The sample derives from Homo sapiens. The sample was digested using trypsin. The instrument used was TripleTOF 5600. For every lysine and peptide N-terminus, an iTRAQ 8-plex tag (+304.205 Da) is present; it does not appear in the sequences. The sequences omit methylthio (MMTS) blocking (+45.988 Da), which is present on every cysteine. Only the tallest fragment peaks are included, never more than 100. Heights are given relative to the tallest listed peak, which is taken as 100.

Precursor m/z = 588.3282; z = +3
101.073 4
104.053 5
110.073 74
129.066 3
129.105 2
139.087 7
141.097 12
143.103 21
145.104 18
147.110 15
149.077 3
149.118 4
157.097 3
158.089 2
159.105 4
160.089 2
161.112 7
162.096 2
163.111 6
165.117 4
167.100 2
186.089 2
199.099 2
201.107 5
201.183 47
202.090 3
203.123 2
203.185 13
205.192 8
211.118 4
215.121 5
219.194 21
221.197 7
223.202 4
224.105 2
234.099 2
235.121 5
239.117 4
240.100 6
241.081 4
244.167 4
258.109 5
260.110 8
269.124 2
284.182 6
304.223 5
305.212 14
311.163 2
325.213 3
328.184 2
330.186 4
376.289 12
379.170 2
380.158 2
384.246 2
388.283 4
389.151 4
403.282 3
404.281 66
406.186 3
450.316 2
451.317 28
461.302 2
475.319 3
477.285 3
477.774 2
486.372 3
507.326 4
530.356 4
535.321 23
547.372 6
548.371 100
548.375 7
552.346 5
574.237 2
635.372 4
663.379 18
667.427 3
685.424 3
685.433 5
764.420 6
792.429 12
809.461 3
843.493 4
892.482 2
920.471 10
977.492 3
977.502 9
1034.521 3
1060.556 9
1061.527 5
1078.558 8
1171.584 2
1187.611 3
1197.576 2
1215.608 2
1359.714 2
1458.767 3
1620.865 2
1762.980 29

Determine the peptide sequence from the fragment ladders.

A precursor at m/z 588.3282 with charge 3+ means a neutral mass of 1761.963 Da.

y ladder as read from the C-terminus, with water plus a proton (19.018) as the base:
y1 451.317: +432.299 = K(+304.21)
y2 548.371: +97.054 = P
y3 685.433: +137.062 = H
y5 843.493: +158.060 = possibly A + S, or G + T
From the end of the y ladder to the whole peptide (MH+): 919.48 = an unread stretch

b series, read from the N-terminus, beginning at a proton (1.007):
b1 404.281: +403.274 = V with the terminal +304.21
b2 535.321: +131.040 = M
b3 663.379: +128.058 = Q
b4 792.429: +129.050 = E
b5 920.471: +128.042 = Q
b6 977.502: +57.031 = G
b7 1078.558: +101.056 = T
b8 1215.608: +137.050 = H
Going from the last b ion to the whole peptide (MH+ minus water): 529.35 = possibly K(+304.21) + P

This spectrum was matched to VMQEQGTHPK, which has a computed mass of 1761.966 Da.

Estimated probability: 99%
Fragment annotation:
104.053  immonium M
110.073  immonium H
235.121  int. HP
240.100  int. QE-H2O
258.109  int. QE
305.212  cleaved tag
376.289  a1
389.151  int. MQE
404.281  b1
451.317  y1
477.774  y6-NH3++
507.326  a2
530.356  y2-H2O
535.321  b2
548.371  y2
663.379  b3
685.433  y3
792.429  b4
843.493  y5
892.482  a5
920.471  b5
977.502  b6
1061.527  b7-NH3
1078.558  b7
1187.611  a8
1215.608  b8
1762.980  prec